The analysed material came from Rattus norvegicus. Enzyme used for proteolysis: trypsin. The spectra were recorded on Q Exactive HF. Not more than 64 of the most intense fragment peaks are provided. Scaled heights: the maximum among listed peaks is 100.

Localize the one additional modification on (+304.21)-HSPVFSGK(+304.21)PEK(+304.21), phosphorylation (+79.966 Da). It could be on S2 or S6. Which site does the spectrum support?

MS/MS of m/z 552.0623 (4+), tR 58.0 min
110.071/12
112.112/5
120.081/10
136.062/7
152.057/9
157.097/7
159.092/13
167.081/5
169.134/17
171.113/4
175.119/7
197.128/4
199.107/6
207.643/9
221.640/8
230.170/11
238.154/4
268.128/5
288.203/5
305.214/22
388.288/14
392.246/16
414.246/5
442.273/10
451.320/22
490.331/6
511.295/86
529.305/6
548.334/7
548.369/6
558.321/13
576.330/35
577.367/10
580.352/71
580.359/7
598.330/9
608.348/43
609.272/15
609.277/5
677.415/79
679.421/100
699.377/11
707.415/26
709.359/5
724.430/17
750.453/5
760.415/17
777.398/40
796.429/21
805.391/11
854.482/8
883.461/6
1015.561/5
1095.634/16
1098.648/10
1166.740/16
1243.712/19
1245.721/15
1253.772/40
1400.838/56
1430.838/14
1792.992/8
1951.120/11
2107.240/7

S2 is the site: (+304.21)-HS(+79.97)PVFSGK(+304.21)PEK(+304.21). S2, not S6, is consistent with b2 at 609.272, y6 at 1253.772 and y7 at 1400.838.

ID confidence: firm
Marked peaks: 110.07 imm. H, 120.08 imm. F, 169.13 int(PV-CO), 197.13 int(PV), 221.64 b1(2+), 305.21 whole tag, 442.27 b1, 451.32 y1, 490.33 int(GK(+304.21)), 511.30 b2-H3PO4, 577.37 int(SGK(+304.21)), 580.36 y2, 608.35 b3-H3PO4, 609.27 b2, 677.42 y3, 707.42 b4-H3PO4, 724.43 int(FSGK(+304.21)), 750.45 y8(2+), 777.40 a4, 805.39 b4, 854.48 b5-H3PO4, 1166.74 y5, 1253.77 y6, 1400.84 y7, 1430.84 b8-H3PO4